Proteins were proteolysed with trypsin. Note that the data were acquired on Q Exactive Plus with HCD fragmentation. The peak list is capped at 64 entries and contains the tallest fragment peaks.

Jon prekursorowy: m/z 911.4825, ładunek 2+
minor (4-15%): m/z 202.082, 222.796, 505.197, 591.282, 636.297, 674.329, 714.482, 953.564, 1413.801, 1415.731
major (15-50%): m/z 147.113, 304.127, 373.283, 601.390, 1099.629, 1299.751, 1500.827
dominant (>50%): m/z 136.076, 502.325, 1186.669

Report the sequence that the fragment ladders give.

The neutral mass of the precursor (m/z 911.4825, 2+) is 1820.950 Da.

y series from the C-terminal end, starting value H2O + H+ (19.018):
y1 147.113: +128.095 = K
y3 373.283: +226.170 = tentatively L/I + L/I
y4 502.325: +129.042 = E
y5 601.390: +99.065 = V
y6 714.482: +113.092 = L/I
y? 1099.629: +385.147 = a gap, left open
y? 1186.669: +87.040 = S
y? 1299.751: +113.082 = L/I
y? 1413.801: +114.050 = N
y? 1500.827: +87.026 = S
Gap from the last y ion to MH+: 321.13 = a gap, left open

Reading, N- to C-terminus: (321.13 Da)SNLS(385.147 Da)LVE(226.170 Da)K (unresolved stretches are given as masses). L stands for leucine or isoleucine, which have the same mass.

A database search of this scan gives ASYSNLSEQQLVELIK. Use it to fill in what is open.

- ASY: calculated 321.132, observed 321.13
- EQQ: calculated 385.160, observed 385.147
- LI: calculated 226.168, observed 226.170
The peptide's calculated mass is 1820.952 Da.

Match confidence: confident
Fragment matches: 1186.669: y10, 136.076: Y immonium, 502.325: y4, 1299.751: y11, 1099.629: y9, 147.113: y1, 1500.827: y13, 304.127: b3-H2O, 601.390: y5, 373.283: y3, 505.197: b5-H2O, 1413.801: y12, 636.297: b6, 953.564: y8-NH3, 714.482: y6, 202.082: int SN